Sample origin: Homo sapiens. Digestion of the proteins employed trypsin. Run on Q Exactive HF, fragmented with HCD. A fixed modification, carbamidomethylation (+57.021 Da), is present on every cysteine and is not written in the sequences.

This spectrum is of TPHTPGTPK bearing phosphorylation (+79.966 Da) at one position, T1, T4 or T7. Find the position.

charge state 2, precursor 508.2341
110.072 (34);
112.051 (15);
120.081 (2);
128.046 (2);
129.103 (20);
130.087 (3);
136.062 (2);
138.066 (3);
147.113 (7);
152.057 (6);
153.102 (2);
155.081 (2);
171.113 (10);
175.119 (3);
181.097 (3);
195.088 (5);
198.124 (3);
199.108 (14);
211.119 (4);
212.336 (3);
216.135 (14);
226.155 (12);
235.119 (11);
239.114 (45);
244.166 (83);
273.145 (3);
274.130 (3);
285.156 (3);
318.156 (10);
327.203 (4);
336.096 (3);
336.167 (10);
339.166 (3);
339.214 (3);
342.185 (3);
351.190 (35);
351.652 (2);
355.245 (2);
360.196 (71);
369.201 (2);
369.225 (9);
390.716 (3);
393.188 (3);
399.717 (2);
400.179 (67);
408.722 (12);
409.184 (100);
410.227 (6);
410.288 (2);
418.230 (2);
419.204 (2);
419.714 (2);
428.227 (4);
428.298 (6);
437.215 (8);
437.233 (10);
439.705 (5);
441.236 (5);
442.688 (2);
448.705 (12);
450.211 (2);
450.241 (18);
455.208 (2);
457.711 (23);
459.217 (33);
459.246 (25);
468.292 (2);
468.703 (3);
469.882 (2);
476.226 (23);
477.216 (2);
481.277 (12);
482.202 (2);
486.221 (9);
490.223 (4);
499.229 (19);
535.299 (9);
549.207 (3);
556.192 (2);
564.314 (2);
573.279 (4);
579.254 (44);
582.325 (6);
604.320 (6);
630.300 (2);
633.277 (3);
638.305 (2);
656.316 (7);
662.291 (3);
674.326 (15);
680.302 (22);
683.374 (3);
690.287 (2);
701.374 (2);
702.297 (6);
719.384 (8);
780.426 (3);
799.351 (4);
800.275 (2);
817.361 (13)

site: T7 | peptide: TPHTPGT(+79.97)PK. A modification at T7 accounts for b4 at 437.215, y4 at 482.202 and y5 at 579.254, whereas one at T4 does not. Checked against y7^2 at 409.184, y8^2 at 457.711 and y5 at 579.254: T7 fits, no fit for T1.

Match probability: 99%
What each peak is: 147.113 y1 | 244.166 y2 | 482.202 y4 | 579.254 y5 | 680.302 y6 | 817.361 y7 | 409.184 y7^2 | 457.711 y8^2 | 199.108 b2 | 336.167 b3 | 437.215 b4 | 129.103 y1-18 | 130.087 y1-17 | 226.155 y2-18 | 327.203 y3-98 | 481.277 y5-98 | 582.325 y6-98 | 662.291 y6-18 | 719.384 y7-98 | 799.351 y7-18 | 360.196 y7-98^2 | 400.179 y7-18^2 | 408.722 y8-98^2 | 448.705 y8-18^2 | 181.097 b2-18 | 318.156 b3-18 | 419.204 b4-18 | 573.279 b6-18 | 674.326 b7-98 | 171.113 a2 | 459.246 prec-98^2 | 499.229 prec-18^2 | 155.081 int PG | 211.119 int HT-28 | 235.119 int PH | 239.114 int HT | 336.096 int PGT(+79.97) | 393.188 int HTPG | 110.072 imm(H)